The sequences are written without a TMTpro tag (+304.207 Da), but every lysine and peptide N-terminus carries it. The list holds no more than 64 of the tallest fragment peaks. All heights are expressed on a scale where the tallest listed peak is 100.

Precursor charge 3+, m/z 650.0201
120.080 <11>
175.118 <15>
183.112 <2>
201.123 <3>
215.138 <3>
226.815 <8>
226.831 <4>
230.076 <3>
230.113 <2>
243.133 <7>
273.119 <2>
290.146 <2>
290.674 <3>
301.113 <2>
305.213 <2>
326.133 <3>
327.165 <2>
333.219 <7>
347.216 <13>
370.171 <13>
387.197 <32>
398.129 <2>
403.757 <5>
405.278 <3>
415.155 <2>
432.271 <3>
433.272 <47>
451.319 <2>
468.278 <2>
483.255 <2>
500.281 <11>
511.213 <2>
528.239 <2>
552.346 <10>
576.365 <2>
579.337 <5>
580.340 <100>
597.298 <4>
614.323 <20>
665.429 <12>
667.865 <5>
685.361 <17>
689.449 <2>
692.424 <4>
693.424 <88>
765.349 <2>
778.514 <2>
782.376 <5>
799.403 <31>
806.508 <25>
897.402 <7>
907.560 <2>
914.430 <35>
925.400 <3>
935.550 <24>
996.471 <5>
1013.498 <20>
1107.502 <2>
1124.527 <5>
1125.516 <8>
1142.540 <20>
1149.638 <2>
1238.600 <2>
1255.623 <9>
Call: QFIIEVDNANLPDR, 99%
Chemical formula: C80[13C]7H139N21[15N]2O27
Backbone bonds with an ion: 13 of 13
Protein: Fimbrial assembly protein (pilQ, Q6MPI6)
Residues: 204-217
Residues whose order the peaks leave open: none
Ions assigned:
120.080 <11> (imm F)
175.118 <15> (y1)
183.112 <2> (n/a)
201.123 <3> (n/a)
215.138 <3> (internal IE-28)
226.815 <8> (n/a)
226.831 <4> (n/a)
230.076 <3> (internal DN)
230.113 <2> (n/a)
243.133 <7> (internal IE)
273.119 <2> (y2-17)
290.146 <2> (y2)
290.674 <3> (n/a)
301.113 <2> (internal DNA)
305.213 <2> (whole tag)
326.133 <3> (n/a)
327.165 <2> (n/a)
333.219 <7> (n/a)
347.216 <13> (n/a)
370.171 <13> (y3-17)
387.197 <32> (y3)
398.129 <2> (n/a)
403.757 <5> (n/a)
405.278 <3> (a1)
415.155 <2> (internal DNAN)
432.271 <3> (n/a)
433.272 <47> (b1)
451.319 <2> (n/a)
468.278 <2> (n/a)
483.255 <2> (y4-17)
500.281 <11> (y4)
511.213 <2> (n/a)
528.239 <2> (n/a)
552.346 <10> (a2)
576.365 <2> (n/a)
579.337 <5> (n/a)
580.340 <100> (b2)
597.298 <4> (y5-17)
614.323 <20> (y5)
665.429 <12> (a3)
667.865 <5> (n/a)
685.361 <17> (y6)
689.449 <2> (n/a)
692.424 <4> (n/a)
693.424 <88> (b3)
765.349 <2> (n/a)
778.514 <2> (a4)
782.376 <5> (y7-17)
799.403 <31> (y7)
806.508 <25> (b4)
897.402 <7> (y8-17)
907.560 <2> (a5)
914.430 <35> (y8)
925.400 <3> (n/a)
935.550 <24> (b5)
996.471 <5> (y9-17)
1013.498 <20> (y9)
1107.502 <2> (n/a)
1124.527 <5> (y10-18)
1125.516 <8> (y10-17)
1142.540 <20> (y10)
1149.638 <2> (b7)
1238.600 <2> (y11-17)
1255.623 <9> (y11)

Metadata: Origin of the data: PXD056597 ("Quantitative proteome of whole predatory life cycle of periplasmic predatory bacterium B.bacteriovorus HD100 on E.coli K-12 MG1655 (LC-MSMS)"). Taxonomy: Bdellovibrio bacteriovorus HD100. Sample conditions: strain: HD100 and K-12 MG1655; material: cell pellet; genotype: wild type; medium: Ca/HEPES buffer. The digest was prepared with trypsin. These spectra were measured on Orbitrap Fusion Lumos.